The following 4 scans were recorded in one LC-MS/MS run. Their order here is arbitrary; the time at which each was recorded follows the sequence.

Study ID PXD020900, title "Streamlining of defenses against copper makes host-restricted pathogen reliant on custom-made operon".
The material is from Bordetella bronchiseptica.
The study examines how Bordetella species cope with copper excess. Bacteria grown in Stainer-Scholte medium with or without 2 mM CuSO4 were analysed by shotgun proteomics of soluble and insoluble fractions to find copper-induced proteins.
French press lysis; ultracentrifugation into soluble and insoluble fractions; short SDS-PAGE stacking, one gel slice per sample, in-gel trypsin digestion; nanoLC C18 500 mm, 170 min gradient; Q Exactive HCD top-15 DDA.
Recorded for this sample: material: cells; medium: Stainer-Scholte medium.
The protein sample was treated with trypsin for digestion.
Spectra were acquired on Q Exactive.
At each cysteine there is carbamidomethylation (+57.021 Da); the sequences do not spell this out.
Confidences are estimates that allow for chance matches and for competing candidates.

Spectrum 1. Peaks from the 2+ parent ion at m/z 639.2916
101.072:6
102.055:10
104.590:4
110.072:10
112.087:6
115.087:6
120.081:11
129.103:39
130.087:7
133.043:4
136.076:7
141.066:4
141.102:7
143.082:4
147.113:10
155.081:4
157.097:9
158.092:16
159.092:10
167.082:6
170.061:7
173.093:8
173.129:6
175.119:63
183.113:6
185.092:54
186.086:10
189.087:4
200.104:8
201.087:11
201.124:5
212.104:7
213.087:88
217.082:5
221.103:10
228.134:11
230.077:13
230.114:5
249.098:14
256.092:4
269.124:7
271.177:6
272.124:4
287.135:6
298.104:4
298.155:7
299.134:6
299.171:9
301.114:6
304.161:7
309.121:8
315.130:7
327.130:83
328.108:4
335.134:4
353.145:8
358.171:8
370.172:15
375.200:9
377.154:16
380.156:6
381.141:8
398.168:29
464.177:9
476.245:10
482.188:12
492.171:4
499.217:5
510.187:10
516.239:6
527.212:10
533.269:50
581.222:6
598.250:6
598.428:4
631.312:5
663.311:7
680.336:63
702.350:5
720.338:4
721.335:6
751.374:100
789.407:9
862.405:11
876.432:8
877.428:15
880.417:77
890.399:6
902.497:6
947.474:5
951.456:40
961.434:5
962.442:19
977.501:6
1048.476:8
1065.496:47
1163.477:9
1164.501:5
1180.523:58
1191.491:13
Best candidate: PDNAEAFGTAER
Confidence in the match: 0.99
Could also be: -
Peak assignments: 102.055 -> imm E; 112.087 -> imm R-NH3; 120.081 -> imm F; 155.081 -> internal-TA-H2O; 158.092 -> y1-NH3; 173.093 -> internal-TA; 175.119 -> y1; 185.092 -> a2; 186.086 -> internal-NA; 201.087 -> internal-AE; 212.104 -> internal-GTA-H2O; 213.087 -> b2; 230.077 -> internal-DN; 230.114 -> internal-GTA; 272.124 -> internal-AEA; 287.135 -> y2-NH3; 299.134 -> a3; 301.114 -> internal-DNA; 304.161 -> y2; 309.121 -> b3-H2O; 315.130 -> internal-NAE; 327.130 -> b3; 358.171 -> y3-NH3; 370.172 -> a4; 375.200 -> y3; 380.156 -> b4-H2O; 381.141 -> b4-NH3; 398.168 -> b4; 476.245 -> y4; 499.217 -> a5; 510.187 -> b5-NH3; 516.239 -> y5-NH3; 527.212 -> b5; 533.269 -> y5; 581.222 -> b6-NH3; 598.250 -> b6; 663.311 -> y6-NH3; 680.336 -> y6; 751.374 -> y7; 862.405 -> y8-H2O; 880.417 -> y8; 951.456 -> y9; 1048.476 -> y10-NH3; 1065.496 -> y10; 1180.523 -> y11
Recorded at 70.3 min

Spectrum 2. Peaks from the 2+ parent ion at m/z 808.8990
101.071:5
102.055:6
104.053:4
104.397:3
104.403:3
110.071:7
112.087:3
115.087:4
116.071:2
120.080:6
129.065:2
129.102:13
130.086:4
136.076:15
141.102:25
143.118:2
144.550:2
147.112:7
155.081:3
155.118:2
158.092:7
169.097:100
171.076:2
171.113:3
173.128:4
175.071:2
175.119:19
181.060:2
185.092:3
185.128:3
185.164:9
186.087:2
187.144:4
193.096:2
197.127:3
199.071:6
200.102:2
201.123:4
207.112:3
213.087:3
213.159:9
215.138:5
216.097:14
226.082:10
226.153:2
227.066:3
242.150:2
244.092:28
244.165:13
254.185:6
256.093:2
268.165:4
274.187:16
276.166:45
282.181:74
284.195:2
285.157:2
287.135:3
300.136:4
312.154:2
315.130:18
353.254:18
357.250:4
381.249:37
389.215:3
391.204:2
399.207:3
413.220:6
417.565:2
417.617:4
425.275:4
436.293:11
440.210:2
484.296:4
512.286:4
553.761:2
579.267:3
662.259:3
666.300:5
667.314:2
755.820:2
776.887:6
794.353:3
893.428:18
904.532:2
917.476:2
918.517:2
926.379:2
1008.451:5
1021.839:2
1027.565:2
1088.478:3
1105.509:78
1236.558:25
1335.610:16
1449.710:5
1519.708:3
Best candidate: PAIVMPDVQSSTDTR
Confidence in the match: 0.99
Could also be: -
Peak assignments: 101.071 -> imm Q; 104.053 -> imm M; 112.087 -> imm R-NH3; 141.102 -> a2; 158.092 -> y1-NH3; 169.097 -> b2; 175.071 -> internal-SS; 175.119 -> y1; 185.092 -> internal-PD-CO; 185.128 -> internal-AI; 185.164 -> internal-IV-CO; 213.087 -> internal-PD; 213.159 -> internal-IV; 216.097 -> internal-QS; 254.185 -> a3; 276.166 -> y2; 282.181 -> b3; 284.195 -> internal-AIV; 312.154 -> internal-PDV; 353.254 -> a4; 381.249 -> b4; 440.210 -> internal-PDVQ; 484.296 -> a5; 512.286 -> b5; 579.267 -> y5; 666.300 -> y6; 794.353 -> y7; 893.428 -> y8; 1008.451 -> y9; 1088.478 -> y10-NH3; 1105.509 -> y10; 1236.558 -> y11; 1335.610 -> y12
Recorded at 141.1 min

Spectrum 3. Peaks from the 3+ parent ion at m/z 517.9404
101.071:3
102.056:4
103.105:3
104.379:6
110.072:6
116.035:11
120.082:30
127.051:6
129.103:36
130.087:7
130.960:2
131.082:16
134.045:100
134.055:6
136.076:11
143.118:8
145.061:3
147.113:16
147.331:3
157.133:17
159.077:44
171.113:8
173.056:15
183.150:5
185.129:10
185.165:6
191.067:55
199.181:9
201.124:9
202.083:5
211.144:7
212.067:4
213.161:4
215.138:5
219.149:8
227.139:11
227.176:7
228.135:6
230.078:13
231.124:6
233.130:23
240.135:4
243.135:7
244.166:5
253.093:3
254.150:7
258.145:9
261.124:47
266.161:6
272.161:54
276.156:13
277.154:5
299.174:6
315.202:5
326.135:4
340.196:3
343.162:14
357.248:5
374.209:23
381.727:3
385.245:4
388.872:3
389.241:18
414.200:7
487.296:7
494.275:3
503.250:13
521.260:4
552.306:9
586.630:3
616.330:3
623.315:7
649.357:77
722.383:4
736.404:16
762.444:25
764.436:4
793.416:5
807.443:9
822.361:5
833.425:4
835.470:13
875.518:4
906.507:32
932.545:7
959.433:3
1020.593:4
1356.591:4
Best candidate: KHDIEIVAINDLGD
Confidence in the match: 0.99
Could also be: -
Peak assignments: 102.056 -> imm E; 110.072 -> imm H; 116.035 -> y1-H2O; 134.045 -> y1; 173.056 -> y2-H2O; 191.067 -> y2; 266.161 -> b2; 299.174 -> internal-AIN; 343.162 -> internal-IND; 414.200 -> internal-AIND; 494.275 -> b4; 623.315 -> b5; 736.404 -> b6; 835.470 -> b7; 906.507 -> b8
Recorded at 159.4 min

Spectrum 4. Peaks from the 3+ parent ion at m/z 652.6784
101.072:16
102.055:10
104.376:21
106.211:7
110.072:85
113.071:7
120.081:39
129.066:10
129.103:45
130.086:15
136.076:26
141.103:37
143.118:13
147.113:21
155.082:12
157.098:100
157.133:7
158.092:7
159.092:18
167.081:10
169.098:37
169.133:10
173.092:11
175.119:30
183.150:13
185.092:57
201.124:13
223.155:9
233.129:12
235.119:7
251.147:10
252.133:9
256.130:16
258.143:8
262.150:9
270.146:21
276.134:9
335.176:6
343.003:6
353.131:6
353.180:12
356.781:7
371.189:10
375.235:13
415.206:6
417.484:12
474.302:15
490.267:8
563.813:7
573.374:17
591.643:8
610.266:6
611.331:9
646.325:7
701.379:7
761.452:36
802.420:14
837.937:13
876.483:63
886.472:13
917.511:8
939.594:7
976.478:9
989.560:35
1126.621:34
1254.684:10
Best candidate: PSPATTFQHLDSTVVLSR
Confidence in the match: 0.99
Could also be: -
Peak assignments: 101.072 -> imm Q; 110.072 -> imm H; 120.081 -> imm F; 141.103 -> internal-PA-CO; 155.082 -> internal-AT-H2O; 157.098 -> a2; 158.092 -> y1-NH3; 167.081 -> b2-H2O; 169.098 -> internal-PA; 173.092 -> internal-AT; 175.119 -> y1; 185.092 -> b2; 201.124 -> internal-TV; 252.133 -> internal-PAT-H2O; 256.130 -> internal-SPA; 262.150 -> y2; 270.146 -> internal-PAT; 276.134 -> internal-FQ; 335.176 -> b4-H2O; 353.180 -> b4; 371.189 -> internal-PATT; 375.235 -> y3; 474.302 -> y4; 563.813 -> y10²⁺; 573.374 -> y5; 701.379 -> y12²⁺; 761.452 -> y7; 802.420 -> y14²⁺; 837.937 -> y15²⁺; 876.483 -> y8; 886.472 -> y16²⁺; 989.560 -> y9; 1126.621 -> y10; 1254.684 -> y11
Recorded at 160.0 min